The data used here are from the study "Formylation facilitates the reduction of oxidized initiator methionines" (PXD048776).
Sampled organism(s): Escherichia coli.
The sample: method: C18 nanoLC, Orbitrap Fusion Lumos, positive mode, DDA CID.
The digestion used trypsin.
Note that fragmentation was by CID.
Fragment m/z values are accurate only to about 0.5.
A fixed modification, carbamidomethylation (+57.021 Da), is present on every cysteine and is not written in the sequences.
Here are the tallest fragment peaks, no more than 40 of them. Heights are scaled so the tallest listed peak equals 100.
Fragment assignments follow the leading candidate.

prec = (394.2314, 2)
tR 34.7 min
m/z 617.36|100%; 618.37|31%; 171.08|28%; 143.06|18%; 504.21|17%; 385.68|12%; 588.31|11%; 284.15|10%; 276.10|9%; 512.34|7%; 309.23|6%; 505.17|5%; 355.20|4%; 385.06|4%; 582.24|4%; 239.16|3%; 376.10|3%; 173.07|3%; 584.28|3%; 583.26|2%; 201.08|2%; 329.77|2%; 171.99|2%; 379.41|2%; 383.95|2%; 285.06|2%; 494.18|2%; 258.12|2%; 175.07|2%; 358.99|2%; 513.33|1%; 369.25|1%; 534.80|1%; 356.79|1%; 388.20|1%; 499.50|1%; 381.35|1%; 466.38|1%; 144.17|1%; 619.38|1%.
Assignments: y2 at 276.10, y4 at 504.21, y5 at 617.36, y5^2 at 309.23, b2 at 171.08, b3 at 284.15, b5 at 512.34, a2 at 143.06, y4+i at 505.17, b5+i at 513.33, y5+i at 618.37
Best match: AVLLDEK
Confidence in the match: strong
Matched intensity: 74% | Bond coverage: 3 of 6 | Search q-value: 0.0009